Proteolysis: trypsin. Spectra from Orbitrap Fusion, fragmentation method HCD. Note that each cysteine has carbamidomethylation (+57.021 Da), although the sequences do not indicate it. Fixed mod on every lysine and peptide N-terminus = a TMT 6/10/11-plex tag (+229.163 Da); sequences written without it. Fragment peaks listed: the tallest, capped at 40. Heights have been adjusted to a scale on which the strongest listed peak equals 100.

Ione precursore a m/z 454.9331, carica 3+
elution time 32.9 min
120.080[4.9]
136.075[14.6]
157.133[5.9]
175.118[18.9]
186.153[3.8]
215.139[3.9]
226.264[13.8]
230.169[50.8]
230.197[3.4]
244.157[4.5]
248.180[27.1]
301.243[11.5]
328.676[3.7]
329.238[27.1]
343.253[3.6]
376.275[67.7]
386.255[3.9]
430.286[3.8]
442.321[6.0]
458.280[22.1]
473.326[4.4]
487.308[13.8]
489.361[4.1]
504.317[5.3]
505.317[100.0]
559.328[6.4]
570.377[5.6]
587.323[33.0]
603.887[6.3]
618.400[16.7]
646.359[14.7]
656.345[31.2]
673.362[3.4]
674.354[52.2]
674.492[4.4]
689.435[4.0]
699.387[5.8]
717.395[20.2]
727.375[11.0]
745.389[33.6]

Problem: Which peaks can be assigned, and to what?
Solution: tag ion at 230.169 | y2-18^2 at 244.157 | a1 at 301.243 | b1 at 329.238 | y1 at 376.275 | a2 at 430.286 | b2 at 458.280 | y2-18 at 487.308 | y2 at 505.317 | a3 at 559.328 | b3 at 587.323 | y3 at 618.400 | a4 at 646.359 | b4-18 at 656.345 | b4 at 674.354 | y4 at 689.435 | a5 at 717.395 | b5-18 at 727.375 | b5 at 745.389

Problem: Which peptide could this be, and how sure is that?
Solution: VEESAIEK
Probability: 0.99